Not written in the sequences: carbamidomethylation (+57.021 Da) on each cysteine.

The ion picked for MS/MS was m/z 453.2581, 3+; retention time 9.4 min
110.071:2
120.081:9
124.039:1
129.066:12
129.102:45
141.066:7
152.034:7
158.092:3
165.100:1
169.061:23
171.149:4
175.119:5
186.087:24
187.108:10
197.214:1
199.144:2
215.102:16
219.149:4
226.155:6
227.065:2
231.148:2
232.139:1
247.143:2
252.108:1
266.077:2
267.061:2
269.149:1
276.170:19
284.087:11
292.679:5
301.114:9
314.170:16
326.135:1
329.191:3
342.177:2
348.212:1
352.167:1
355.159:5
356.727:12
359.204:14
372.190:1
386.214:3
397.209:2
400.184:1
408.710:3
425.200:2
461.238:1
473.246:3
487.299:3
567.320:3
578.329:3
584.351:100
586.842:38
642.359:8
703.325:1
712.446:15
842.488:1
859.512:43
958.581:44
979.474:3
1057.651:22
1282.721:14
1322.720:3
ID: GQDVVFKPKPSR
Probability correct: 99%
Other candidates: none
Modifications: none
Molecular formula: C61H100N18O17
Intensity explained: 81%
Backbone bonds with an ion: 9 of 11
Protein: SGF29 C-terminal domain-containing protein (SMACR_06921, A0A8S8ZZN4)
Taxon: Sordaria macrospora
Neutral mass: 1356.752 Da
Residues whose order the peaks leave open: G1-Q2, P10-S11
Matched peaks:
120.081: immonium F
158.092: a2+
169.061: b2-NH3+
171.149: int(VV-CO)
175.119: y1+
186.087: b2+
187.108: int(DV-CO)
199.144: int(VV)
215.102: int(DV)
219.149: int(VF-CO)
226.155: int(KP)
247.143: int(VF)
276.170: int(FK)
284.087: b3-NH3+
292.679: y5++
301.114: b3+
314.170: int(DVV)
342.177: y3-NH3+
348.212: y6-NH3++
356.727: y6++
359.204: y3+
372.190: a4+
400.184: b4+
461.238: int(DVVF)
487.299: y4+
567.320: y5-NH3+
578.329: y10-NH3++
584.351: y5+
586.842: y10++
642.359: y11-NH3++
712.446: y6+
842.488: y7-NH3+
859.512: y7+
958.581: y8+
1057.651: y9+
1282.721: y11-H2O+

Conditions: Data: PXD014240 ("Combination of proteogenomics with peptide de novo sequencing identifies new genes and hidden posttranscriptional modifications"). Sample: Sordaria macrospora. Conditions of this sample: strain: R19027 (wild type); genotype: wild type; genome: PRJNA391581; material: mycelium; time: 7 days; medium: BMM liquid medium; method: trypsin digestion, pH 8. Proteins were proteolysed with trypsin.